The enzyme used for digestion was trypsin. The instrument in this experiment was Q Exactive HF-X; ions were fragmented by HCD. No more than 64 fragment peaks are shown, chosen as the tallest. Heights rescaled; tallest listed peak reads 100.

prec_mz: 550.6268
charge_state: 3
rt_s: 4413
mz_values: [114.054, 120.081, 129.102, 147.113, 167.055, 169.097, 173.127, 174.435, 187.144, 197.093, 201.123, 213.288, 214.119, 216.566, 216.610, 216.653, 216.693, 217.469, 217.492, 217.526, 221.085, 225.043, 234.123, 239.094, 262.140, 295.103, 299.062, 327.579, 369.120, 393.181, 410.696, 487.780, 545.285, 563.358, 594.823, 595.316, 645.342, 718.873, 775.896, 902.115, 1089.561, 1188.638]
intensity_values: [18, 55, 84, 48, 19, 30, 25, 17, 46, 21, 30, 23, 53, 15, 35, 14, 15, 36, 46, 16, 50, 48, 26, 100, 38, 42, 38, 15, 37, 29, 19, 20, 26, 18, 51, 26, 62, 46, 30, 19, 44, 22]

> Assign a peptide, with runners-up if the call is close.
* VNFTVDQIRAIMDK 0.99

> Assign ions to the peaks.
120.08 F immonium, 129.10 y1-H2O, 147.11 y1, 197.09 y3++, 214.12 b2, 262.14 y2, 393.18 y3, 487.78 y8++, 545.29 y9++, 594.82 y10++, 645.34 y11++, 718.87 y12++, 775.90 y13++, 1089.56 y9, 1188.64 y10

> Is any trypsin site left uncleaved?
Yes; the enzyme missed 1, after R9.